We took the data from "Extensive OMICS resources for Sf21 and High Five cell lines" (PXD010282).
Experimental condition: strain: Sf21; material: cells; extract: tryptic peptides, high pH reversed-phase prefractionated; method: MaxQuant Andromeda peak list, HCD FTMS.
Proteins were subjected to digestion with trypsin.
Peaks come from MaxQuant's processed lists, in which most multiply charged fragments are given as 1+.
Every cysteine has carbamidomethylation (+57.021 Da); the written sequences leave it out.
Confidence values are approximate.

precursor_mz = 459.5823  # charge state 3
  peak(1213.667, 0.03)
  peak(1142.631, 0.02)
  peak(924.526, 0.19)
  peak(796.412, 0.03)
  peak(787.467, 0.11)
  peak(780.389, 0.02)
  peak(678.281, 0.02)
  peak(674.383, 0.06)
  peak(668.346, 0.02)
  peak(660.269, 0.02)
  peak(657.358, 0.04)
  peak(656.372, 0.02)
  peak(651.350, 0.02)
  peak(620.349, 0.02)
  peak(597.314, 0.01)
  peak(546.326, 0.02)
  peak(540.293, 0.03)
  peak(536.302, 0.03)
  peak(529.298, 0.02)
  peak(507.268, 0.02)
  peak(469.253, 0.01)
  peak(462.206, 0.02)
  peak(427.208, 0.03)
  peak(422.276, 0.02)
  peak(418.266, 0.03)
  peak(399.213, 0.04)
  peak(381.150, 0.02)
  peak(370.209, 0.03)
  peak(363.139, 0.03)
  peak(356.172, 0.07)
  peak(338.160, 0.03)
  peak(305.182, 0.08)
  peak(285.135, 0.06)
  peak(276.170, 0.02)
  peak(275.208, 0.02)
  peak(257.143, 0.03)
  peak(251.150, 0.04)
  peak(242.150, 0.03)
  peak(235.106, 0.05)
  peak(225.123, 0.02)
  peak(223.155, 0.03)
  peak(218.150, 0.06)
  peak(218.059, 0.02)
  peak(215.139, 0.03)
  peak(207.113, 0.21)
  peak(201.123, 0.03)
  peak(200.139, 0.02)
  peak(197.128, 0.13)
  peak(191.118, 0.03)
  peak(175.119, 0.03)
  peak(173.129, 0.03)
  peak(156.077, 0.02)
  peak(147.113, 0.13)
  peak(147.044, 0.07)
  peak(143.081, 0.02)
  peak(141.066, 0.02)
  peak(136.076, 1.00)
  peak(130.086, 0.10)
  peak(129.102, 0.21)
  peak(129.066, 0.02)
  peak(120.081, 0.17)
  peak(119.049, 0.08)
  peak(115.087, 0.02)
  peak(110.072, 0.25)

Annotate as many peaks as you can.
{"Y immonium": 136.076, "H immonium": 110.072, "a2": 207.113, "y1-18": 129.102, "y8": 924.526, "F immonium": 120.081, "y1": 147.113, "y7": 787.467, "y1-17": 130.086, "y3": 305.182, "AFH internal": 356.172, "y2": 218.150, "FH internal": 285.135, "y6": 674.383, "b2": 235.106, "HL internal": 251.150, "y6-17": 657.358, "AAFH internal": 427.208, "y9^2": 536.302, "y11": 1213.667, "y4": 418.266, "LQQ internal": 370.209, "y2-17": 201.123, "HL-28 internal": 223.155, "LQ internal": 242.150, "y5": 546.326, "AA-28 internal": 115.087, "y10": 1142.631, "y5-17": 529.298, "y6-18": 656.372, "AA internal": 143.081, "HLQQ internal": 507.268, "y2-18": 200.139, "AFHL internal": 469.253}

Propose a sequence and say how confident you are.
YAAFHLQQLSAK (high, 99%)

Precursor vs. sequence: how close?
From the calculated m/z, 459.5822, an error of +0.2 ppm follows.